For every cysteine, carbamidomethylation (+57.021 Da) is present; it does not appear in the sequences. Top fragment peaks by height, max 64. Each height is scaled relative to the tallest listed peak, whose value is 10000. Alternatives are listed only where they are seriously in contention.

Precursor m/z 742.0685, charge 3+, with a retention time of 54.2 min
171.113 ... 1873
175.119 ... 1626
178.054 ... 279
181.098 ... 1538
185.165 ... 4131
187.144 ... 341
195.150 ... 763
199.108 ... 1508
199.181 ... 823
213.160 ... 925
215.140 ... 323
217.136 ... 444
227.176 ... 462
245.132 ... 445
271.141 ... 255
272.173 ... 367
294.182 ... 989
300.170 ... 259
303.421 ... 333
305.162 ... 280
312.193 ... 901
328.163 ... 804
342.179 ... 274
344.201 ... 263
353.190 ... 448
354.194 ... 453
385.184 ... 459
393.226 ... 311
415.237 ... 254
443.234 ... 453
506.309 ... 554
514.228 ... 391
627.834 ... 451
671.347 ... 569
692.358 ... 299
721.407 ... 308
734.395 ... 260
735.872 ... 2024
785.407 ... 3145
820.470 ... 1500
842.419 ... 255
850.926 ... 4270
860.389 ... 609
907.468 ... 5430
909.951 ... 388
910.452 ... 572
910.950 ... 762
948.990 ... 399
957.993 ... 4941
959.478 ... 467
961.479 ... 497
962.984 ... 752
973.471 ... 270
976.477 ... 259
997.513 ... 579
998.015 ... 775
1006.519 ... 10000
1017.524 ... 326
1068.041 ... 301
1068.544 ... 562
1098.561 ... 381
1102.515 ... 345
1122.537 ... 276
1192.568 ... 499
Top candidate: VIPTLMVSERYDSNILAFR, probability 0.99
Modified residues: none
Elemental formula: C100H162N26O29S
Mass error: +5.2 ppm
Matched intensity: 82%
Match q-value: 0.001
Source protein: Uncharacterized protein (NITINOP_2389, A0A0S4KSB7)
Observed mass: 2223.184 Da
Residues whose order the peaks leave open: V1-I2, Y11-D12, S13-I15, A17-F18
Matched peaks: 171.113 is internal-PT-28; 175.119 is y(1); 181.098 is internal-PT-18; 185.165 is a(2); 187.144 is internal-TL-28; 195.150 is b(2)-18; 199.108 is internal-PT; 199.181 is internal-IL-28; 213.160 is b(2); 215.140 is internal-TL; 217.136 is internal-LM-28; 227.176 is internal-IL; 245.132 is internal-LM; 294.182 is internal-IPT-18; 305.162 is y(2)-17; 312.193 is internal-IPT; 344.201 is internal-LMV; 393.226 is y(3); 443.234 is internal-PTLM; 506.309 is y(4); 627.834 is y(10)^2; 671.347 is y(17)^3; 692.358 is y(11)^2; 735.872 is y(12)^2; 785.407 is y(13)^2; 820.470 is y(7); 842.419 is y(14)-17^2; 850.926 is y(14)^2; 907.468 is y(15)^2; 948.990 is y(16)-18^2; 957.993 is y(16)^2; 997.513 is y(17)-18^2; 998.015 is y(17)-17^2; 1006.519 is y(17)^2; 1098.561 is y(9)

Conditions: Species sampled: Candidatus Nitrospira inopinata. Cells lysed in urea/thiourea, reduced with DTT, alkylated with iodoacetamide, trypsin digested, desalted on C18 ZipTips; nanoLC-MS on Q Exactive HF, Orbitrap MS 350-1550 m/z at 120,000 resolution. Digested with trypsin. The spectra come from Q Exactive HF, and fragmentation was by HCD.